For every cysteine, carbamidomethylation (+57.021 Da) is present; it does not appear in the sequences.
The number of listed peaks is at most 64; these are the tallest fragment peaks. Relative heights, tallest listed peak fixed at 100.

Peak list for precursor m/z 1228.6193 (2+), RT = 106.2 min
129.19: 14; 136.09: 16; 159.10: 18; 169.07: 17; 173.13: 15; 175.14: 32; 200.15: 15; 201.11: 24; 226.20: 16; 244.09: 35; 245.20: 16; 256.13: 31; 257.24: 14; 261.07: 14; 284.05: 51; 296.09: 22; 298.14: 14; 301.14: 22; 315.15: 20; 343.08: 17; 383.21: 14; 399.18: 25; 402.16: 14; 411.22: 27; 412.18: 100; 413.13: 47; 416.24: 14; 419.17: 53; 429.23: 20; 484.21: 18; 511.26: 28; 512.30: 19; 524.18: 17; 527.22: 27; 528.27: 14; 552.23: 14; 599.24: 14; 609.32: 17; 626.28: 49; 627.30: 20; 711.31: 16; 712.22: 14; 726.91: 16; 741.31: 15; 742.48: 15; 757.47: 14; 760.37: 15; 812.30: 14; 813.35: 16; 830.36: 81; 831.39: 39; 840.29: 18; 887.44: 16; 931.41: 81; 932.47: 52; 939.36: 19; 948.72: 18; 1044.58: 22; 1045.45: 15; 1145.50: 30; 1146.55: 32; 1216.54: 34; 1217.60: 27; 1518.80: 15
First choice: EAIDPWQVDWATITPSNLPFR, secure, 99%
PTMs: none | Formula: C114H166N28O33 | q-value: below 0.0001
Fragment matches:
159.10  imm(W)
173.13  a(2)
175.14  y(1)
201.11  b(2)
296.09  b(3)-18
402.16  y(3)-17
411.22  b(4)-18
419.17  y(3)
429.23  b(4)
812.30  a(7) or y(7)-18
813.35  y(7)-17
830.36  y(7)
831.39  y(7) M+1
840.29  b(7)
931.41  y(8)
932.47  y(8) M+1
939.36  b(8)
1044.58  y(9)
1045.45  y(9) M+1
1145.50  y(10)
1216.54  y(11)
1217.60  y(11) M+1

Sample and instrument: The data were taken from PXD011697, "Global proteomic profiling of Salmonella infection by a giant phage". The sample material stems from Salmonella phage SPN3US. The sample: material: cells; medium: M9CA medium with glucose. The protease used was trypsin. Measurements were performed with Orbitrap Fusion Lumos as the instrument. Fragment masses are of low resolution, good to about 0.5 m/z.